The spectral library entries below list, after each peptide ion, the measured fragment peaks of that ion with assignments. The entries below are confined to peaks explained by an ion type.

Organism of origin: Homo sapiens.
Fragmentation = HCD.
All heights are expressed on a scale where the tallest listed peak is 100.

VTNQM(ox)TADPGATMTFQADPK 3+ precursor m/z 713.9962
120.0813 [8%] (imm F)
129.1030 [11%] (y1-H2O)
147.1135 [8%] (y1)
155.0819 [13%] (int(PG))
173.1293 [5%] (a2)
201.1246 [5%] (b2)
205.1012 [9%] (int(TM-CO))
221.1286 [5%] (int(TF-CO))
226.1196 [10%] (int(PGA))
226.1551 [9%] (y2-H2O)
233.0966 [6%] (int(TM))
243.1096 [6%] (int(NQ))
244.1664 [100%] (y2)
249.1237 [4%] (int(TF))
270.1086 [4%] (int(DPG))
276.1352 [6%] (int(FQ))
315.1305 [6%] (int(QAD))
327.1673 [8%] (int(PGAT))
344.1570 [4%] (int(TNQ))
359.1947 [10%] (y3)
430.2336 [8%] (y4)
435.1545 [6%] (int(M(ox)TAD))
443.2261 [5%] (b4)
462.1999 [7%] (int(FQAD))
491.1960 [5%] (int(TNQM(ox)))
558.2909 [10%] (y5)
590.2601 [9%] (b5)
623.3057 [9%] (y12-H2O²⁺)
632.3030 [8%] (y12²⁺)
673.2980 [5%] (b6-H2O)
691.3053 [5%] (b6)
705.3593 [27%] (y6)
744.3374 [4%] (b7-H2O)
745.3247 [5%] (b7-NH3)
762.3473 [8%] (b7)
806.4078 [54%] (y7)
859.3670 [9%] (b8-H2O)
860.3550 [10%] (b8-NH3)
877.3746 [44%] (b8)
937.4472 [28%] (y8)
1031.4503 [12%] (b10)
1038.4939 [25%] (y9)
1102.4923 [8%] (b11)
1109.5354 [4%] (y10)
1166.5493 [9%] (y11)
1185.5149 [7%] (b12-H2O)
1245.5996 [7%] (y12-H2O)
1263.6024 [5%] (y12)
Reliability: near certain, 99%

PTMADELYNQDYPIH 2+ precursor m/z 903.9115
104.0538 [11%] (imm M)
110.0723 [31%] (imm H)
136.0765 [19%] (imm Y)
156.0777 [100%] (y1)
171.1138 [32%] (a2)
181.0981 [38%] (b2-H2O)
199.1089 [39%] (b2)
205.1013 [6%] (int(TM-CO))
233.0968 [6%] (int(TM))
245.0776 [6%] (int(DE))
269.1625 [9%] (y2)
312.1391 [22%] (b3-H2O)
318.1136 [6%] (int(MAD))
330.1497 [17%] (b3)
366.2156 [61%] (y3)
373.1906 [5%] (a4)
401.1884 [11%] (b4)
429.2010 [5%] (int(ADEL))
498.2063 [7%] (b5-H2O)
516.2150 [19%] (b5)
521.1987 [5%] (int(YNQD))
529.2800 [23%] (y4)
627.2438 [5%] (b6-H2O)
644.3096 [7%] (y5)
730.3450 [7%] (a7)
755.3424 [6%] (y6-NH3)
758.3388 [7%] (b7)
772.3694 [4%] (y6)
886.4064 [15%] (y7)
1049.4702 [15%] (y8)
1050.4773 [17%] (y8 isotope)
1162.5573 [8%] (y9)
1163.5508 [9%] (y9 isotope)
1291.6169 [4%] (y10)
1406.6302 [5%] (y11)
1407.6270 [7%] (y11 isotope)
Reliability: near certain, 99%

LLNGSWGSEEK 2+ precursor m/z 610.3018
102.0547 [6%] (imm E)
129.1019 [18%] (y1-H2O)
130.0858 [10%] (y1-NH3)
147.1127 [16%] (y1)
159.0911 [3%] (imm W)
172.0709 [6%] (int(NG))
199.1800 [100%] (a2)
200.1384 [3%] (int(LN-CO))
217.0822 [2%] (int(SE))
227.1746 [34%] (b2)
228.1338 [6%] (int(LN))
258.1443 [12%] (y2-H2O)
259.1010 [2%] (int(NGS))
276.1544 [8%] (y2)
341.2186 [2%] (b3)
405.1982 [3%] (y3)
488.2077 [3%] (y9-H2O²⁺)
492.2271 [6%] (y4)
545.2521 [2%] (y10-NH3²⁺)
549.2512 [22%] (y5)
735.3283 [25%] (y6)
822.3677 [15%] (y7)
879.3823 [31%] (y8)
975.4080 [5%] (y9-H2O)
976.4011 [14%] (y9-NH3)
993.4256 [80%] (y9)
1089.4713 [3%] (y10-NH3)
1106.5111 [11%] (y10)
Reliability: near certain, 99%